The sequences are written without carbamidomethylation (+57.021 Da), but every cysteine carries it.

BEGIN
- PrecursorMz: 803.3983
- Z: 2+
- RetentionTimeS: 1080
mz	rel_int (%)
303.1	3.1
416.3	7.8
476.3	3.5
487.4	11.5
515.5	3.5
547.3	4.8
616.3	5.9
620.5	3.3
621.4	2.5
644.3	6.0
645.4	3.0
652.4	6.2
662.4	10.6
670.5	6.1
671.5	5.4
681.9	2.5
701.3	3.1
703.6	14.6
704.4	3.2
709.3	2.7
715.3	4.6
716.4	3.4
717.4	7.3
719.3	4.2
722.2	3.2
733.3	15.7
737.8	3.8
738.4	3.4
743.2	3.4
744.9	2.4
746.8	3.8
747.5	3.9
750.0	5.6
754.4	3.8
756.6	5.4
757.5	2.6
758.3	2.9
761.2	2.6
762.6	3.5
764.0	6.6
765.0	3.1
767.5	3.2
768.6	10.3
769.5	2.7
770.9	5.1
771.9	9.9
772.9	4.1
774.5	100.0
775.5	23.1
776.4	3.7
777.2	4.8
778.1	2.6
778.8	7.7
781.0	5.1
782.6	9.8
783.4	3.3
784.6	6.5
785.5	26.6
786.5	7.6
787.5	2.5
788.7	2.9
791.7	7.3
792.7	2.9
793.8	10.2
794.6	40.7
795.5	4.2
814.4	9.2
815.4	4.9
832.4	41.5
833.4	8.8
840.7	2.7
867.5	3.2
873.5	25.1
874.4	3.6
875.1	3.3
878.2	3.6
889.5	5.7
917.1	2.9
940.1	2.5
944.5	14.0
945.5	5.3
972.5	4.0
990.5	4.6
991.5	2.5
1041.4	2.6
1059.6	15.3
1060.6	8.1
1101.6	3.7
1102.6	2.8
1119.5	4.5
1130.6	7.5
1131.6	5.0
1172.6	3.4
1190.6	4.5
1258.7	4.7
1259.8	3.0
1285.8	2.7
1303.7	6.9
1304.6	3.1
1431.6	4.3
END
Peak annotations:
y3+: 416.3
y4+: 487.4
y5+: 616.3
y6+: 717.4
y7+: 774.5
y8+: 873.5
y9+: 944.5
y10+: 1059.6
y11+: 1130.6
y12+: 1258.7
y13++: 703.6
b4+: 476.3
b5+: 547.3
b6+: 662.4
b7+: 733.3
b8+: 832.4
b9+: 889.5
b10+: 990.5
b11+: 1119.5
b12+: 1190.6
b13+: 1303.7
b14+: 1431.6
b6-H2O+: 644.3
b7-H2O+: 715.3
b8-H2O+: 814.4
b10-H2O+: 972.5
b11-H2O+: 1101.6
b12-H2O+: 1172.6
precursor-H2O++: 794.6
y7+ iso1: 775.5
b8+ iso1: 833.4
y8+ iso1: 874.4
y9+ iso1: 945.5
b10+ iso1: 991.5
y10+ iso1: 1060.6
b11-H2O+ iso1: 1102.6
y11+ iso1: 1131.6
y12+ iso1: 1259.8
b13+ iso1: 1304.6
ID: ISM(ox)QADAVGTEALQR - secure, 99%
Modified residues: oxidation on M3 | Error: -0.5 ppm | Bond coverage: 13 of 14 | From protein: Hemoglobin subunit zeta (HBZ1, P13787) | Location: 18-32 | Observed mass: 1604.782 Da | Residues whose order the peaks leave open: I1-S2

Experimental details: The sample material stems from Equus caballus. Digestion: trypsin. The peptides were measured on Orbitrap Fusion. Low-resolution MS/MS; allow 0.5 m/z on fragment masses.